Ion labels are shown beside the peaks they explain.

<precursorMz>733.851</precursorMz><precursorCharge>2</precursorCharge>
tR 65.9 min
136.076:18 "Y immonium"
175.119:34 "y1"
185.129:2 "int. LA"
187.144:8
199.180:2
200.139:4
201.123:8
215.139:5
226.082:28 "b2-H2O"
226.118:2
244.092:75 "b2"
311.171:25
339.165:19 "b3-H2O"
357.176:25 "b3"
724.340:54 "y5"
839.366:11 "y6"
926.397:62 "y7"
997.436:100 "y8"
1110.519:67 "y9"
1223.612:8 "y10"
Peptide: ENILASDWYAER [99%]
Modified residues: none; Calculated monoisotopic mass: 1465.6838 Da; Backbone bonds with an ion: 7 of 11; Precursor neutral mass: 1465.687 Da; Residues whose order the peaks leave open: E1-N2, W8-E11

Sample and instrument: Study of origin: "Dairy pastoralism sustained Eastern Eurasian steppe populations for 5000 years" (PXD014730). Sample conditions: organism: Homo sapiens (ancient); material: dental calculus; extract: demineralized, SP3 protein extraction. For digestion, trypsin was used. Data acquired on Q Exactive.